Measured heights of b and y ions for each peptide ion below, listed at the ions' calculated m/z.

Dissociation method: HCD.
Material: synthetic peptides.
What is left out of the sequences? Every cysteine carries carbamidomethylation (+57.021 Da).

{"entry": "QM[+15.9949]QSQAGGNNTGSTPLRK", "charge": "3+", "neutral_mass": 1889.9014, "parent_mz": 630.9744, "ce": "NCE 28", "productMz": [859.500,808.411,758.452,744.382,700.866,636.836,601.318,513.351,491.192,487.275,276.101,147.113], "i": [11,26,34,37,45,100,75,21,13,10,13,9], "assignment": ["y8","y16^2+","y7","y15^2+","y14^2+","y13^2+","y12^2+","y4","b4","y9^2+","b2","y1"]}

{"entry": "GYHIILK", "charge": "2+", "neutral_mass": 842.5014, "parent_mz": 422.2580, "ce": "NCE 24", "productMz": [697.403,623.424,584.319,486.365,471.235,393.747,373.281,358.151,349.205,312.216,292.663,260.197,221.092,147.113], "i": [15,33,23,23,18,12,11,27,1,100,1,14,9,35], "assignment": ["b6","y5","b5","y4","b4","y6^2+","y3","b3","b6^2+","y5^2+","b5^2+","y2","b2","y1"]}

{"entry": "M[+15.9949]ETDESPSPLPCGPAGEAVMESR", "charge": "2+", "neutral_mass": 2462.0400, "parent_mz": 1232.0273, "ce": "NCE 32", "productMz": [1841.852,1754.820,1657.767,1570.735,1473.682,1360.598,1263.546,1103.515,1046.494,921.430,893.319,878.404,877.914,821.382,785.871,737.345,709.234,692.340,680.803,622.202,621.302,522.234,493.160,391.194,378.133,277.085,262.151,175.119], "i": [3,19,4,23,4,100,4,18,11,2,3,16,3,3,4,2,8,12,21,6,7,11,9,6,8,17,14,7], "assignment": ["y18","y17","y16","y15","y14","y13","y12","y11","y10","y18^2+","b8","y8","y17^2+","y7","y15^2+","y14^2+","b6","y6","y13^2+","b5","y5","y4","b4","y3","b3","b2","y2","y1"]}

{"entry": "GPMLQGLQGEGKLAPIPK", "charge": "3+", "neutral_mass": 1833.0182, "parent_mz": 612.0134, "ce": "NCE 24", "productMz": [1137.663,1011.493,1009.604,840.479,825.429,823.540,795.937,774.959,739.395,718.417,697.370,690.869,655.350,654.388,638.424,625.877,584.286,569.335,527.265,525.340,505.306,454.302,412.274,399.206,286.122,244.166,155.081,147.113], "i": [1,2,3,44,3,2,11,72,2,100,3,2,2,90,5,8,3,8,14,3,7,4,6,17,24,20,17,1], "assignment": ["y11","b10","y10","y16^2+","b8","y8","b16^2+","y15^2+","b15^2+","y14^2+","b7","b14^2+","b13^2+","y13^2+","y6","y12^2+","b6","y11^2+","b5","y5","y10^2+","y4","y8^2+","b4","b3","y2","b2","y1"]}

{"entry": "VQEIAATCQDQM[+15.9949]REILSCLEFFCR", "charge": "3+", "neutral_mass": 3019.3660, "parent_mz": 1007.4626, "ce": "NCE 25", "productMz": [1397.127,1332.605,1276.063,1244.558,1240.545,1231.560,1205.026,1154.503,1118.476,1075.487,1074.487,1031.444,1010.458,1001.472,952.944,951.956,895.414,888.915,871.413,838.872,758.329,713.383,629.286,612.335,541.298,482.218,470.261,357.177,228.134], "i": [68,39,100,15,64,23,49,28,19,6,10,7,12,14,14,6,11,9,9,9,13,5,5,9,11,7,28,96,83], "assignment": ["y22^2+","y21^2+","y20^2+","b11","y19^2+","y9","y18^2+","y17^2+","y8","b18^2+","y16^2+","y7","y15^2+","b9","y14^2+","b16^2+","b15^2+","y13^2+","y6","b14^2+","y5","b7","y4","b6","b5","y3","b4","b3","b2"]}

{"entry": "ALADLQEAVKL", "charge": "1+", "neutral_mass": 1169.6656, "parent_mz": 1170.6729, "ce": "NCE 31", "productMz": [986.552,911.483,812.415,800.488,741.378,687.404,612.335,559.345,484.277,430.302,371.193,260.197,185.128], "i": [15,37,100,31,100,21,49,33,61,21,98,25,24], "assignment": ["y9","b9","b8","y7","b7","y6","b6","y5","b5","y4","b4","y2","b2"]}

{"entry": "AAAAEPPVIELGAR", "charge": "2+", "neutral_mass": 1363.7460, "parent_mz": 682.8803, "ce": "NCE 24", "productMz": [1222.679,1151.642,1080.605,1062.583,951.562,949.499,854.509,820.456,757.457,707.372,658.388,647.362,611.843,608.304,576.325,545.304,540.806,511.251,476.285,427.758,416.262,414.198,379.232,303.178,285.156,246.156,214.119,175.119,143.081], "i": [1,4,13,1,98,1,8,1,1,1,2,1,2,1,1,3,1,2,100,2,2,29,1,2,16,1,16,1,6], "assignment": ["y12","y11","y10","b11","y9","b10","y8","b9","y7","b8","y6","y13^2+","y12^2+","b7","y11^2+","y5","y10^2+","b6","y9^2+","y8^2+","y4","b5","y7^2+","y3","b4","y2","b3","y1","b2"]}

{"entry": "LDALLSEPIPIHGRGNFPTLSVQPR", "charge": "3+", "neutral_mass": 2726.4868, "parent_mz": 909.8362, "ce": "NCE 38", "productMz": [1830.986,1307.709,1215.648,1214.677,1158.627,1158.135,1101.593,1058.077,1049.588,1044.584,993.555,945.029,897.515,888.487,839.960,800.462,783.418,714.889,699.415,586.331,499.299,413.239,400.230,300.155,272.172,229.118,175.119], "i": [2,1,13,2,17,11,22,5,7,6,52,2,19,29,2,2,10,6,4,6,4,13,5,100,17,79,10], "assignment": ["b17","y24^2+","y11","y22^2+","y10","y21^2+","y20^2+","y19^2+","b10","y9","y18^2+","y17^2+","y8","y16^2+","y15^2+","y7","y14^2+","y13^2+","y6","y5","y4","b4","y3","b3","y2","b2","y1"]}

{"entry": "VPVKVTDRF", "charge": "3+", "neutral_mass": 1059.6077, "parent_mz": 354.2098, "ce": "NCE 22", "productMz": [864.494,765.425,637.330,538.262,481.277,437.214,432.751,424.292,383.216,322.187,197.128,166.086], "i": [2,13,11,6,100,2,10,1,9,2,5,1], "assignment": ["y7","y6","y5","y4","y8^2+","y3","y7^2+","b4","y6^2+","y2","b2","y1"]}